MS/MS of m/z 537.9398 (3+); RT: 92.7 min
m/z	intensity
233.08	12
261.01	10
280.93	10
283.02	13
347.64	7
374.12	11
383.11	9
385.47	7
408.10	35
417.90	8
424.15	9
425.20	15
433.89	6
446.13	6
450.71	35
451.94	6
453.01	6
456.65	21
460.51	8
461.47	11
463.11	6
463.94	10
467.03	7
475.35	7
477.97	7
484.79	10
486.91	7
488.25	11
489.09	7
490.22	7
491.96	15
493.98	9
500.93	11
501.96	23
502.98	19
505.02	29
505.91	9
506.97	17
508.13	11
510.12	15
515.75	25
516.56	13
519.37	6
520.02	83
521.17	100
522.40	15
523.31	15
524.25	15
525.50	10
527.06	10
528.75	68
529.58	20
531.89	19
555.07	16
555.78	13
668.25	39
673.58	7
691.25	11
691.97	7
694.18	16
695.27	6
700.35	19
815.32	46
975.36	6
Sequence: LVDFSALTAGLDM[Oxidation]SR
Confidence: high
Mods: oxidation on M13
Elemental formula: C69H114N18O24S
Precursor error: +0.1 ppm
Bond coverage: 6 of 14
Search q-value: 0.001
Taxon: Escherichia coli
Stretches of unproven order: L1-V2, D3-F4, S5-L7, L11-R15
Marked peaks:
347.64,y(6)++
383.11,y(7)++
424.15,b(8)++
433.89,y(8)++
450.71,b(9)-H2O++
475.35,b(4)+
488.25,b(10)++
694.18,y(6)+
695.27,y(6)+ 13C
700.35,y(13)++
975.36,b(10)+

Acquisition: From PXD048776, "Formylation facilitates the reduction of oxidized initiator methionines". organism=Escherichia coli. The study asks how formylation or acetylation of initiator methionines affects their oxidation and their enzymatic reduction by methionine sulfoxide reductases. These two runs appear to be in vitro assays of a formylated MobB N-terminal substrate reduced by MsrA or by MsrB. Experimental condition: method: C18 nanoLC, Orbitrap Fusion Lumos, positive mode, DDA CID. Digestion protease: trypsin. The peptide ions were fragmented by CID. MS2 resolution: low (0.5 m/z tolerance).